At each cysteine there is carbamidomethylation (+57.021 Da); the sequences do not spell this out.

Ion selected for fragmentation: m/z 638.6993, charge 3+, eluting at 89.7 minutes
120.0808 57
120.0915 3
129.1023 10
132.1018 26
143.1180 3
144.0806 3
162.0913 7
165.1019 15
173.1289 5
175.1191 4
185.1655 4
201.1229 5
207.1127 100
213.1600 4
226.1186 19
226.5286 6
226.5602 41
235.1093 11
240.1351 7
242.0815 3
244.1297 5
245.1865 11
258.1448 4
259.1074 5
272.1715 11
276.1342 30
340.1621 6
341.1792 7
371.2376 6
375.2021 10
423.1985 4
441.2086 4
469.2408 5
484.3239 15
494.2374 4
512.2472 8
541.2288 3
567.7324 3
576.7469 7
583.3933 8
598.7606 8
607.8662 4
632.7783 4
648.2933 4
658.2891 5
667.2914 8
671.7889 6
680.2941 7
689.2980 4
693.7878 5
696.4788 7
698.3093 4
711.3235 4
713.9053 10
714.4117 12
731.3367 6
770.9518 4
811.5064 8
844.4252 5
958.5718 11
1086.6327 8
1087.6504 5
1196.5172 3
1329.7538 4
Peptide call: FQVLPDKQFDLVLVPR
How sure: 99%
Mods: none
Molecular formula: C91H144N22O23
Matched intensity: 36%
Bonds covered: 14 of 15
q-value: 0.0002
Protein: Polysaccharide pyruvyl transferase (CBS1_03020, A0ABX5QR02)
Location: 161-176
Organism: Fervidobacterium changbaicum
Neutral mass: 1913.076 Da
Order taken from the database: F1-Q2
Annotated peaks:
120.0808 → imm F
175.1191 → y1
259.1074 → b2-NH3
272.1715 → y2
276.1342 → b2
341.1792 → int(PDK)
371.2376 → y3
375.2021 → b3
469.2408 → int(PDKQ)
484.3239 → y4
583.3933 → y5
607.8662 → y10²⁺
696.4788 → y6
713.9053 → y12²⁺
714.4117 → y12²⁺ iso1
731.3367 → int(PDKQFD)
811.5064 → y7
958.5718 → y8
1086.6327 → y9
1329.7538 → y11

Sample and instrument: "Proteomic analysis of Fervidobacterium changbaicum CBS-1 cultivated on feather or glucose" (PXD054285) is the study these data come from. The sample under study is from Fervidobacterium changbaicum. Conditions of this sample: strain: CBS-1; genome: CP026721. Peptides were produced with trypsin as the protease. Instrument used: Orbitrap Exploris 480.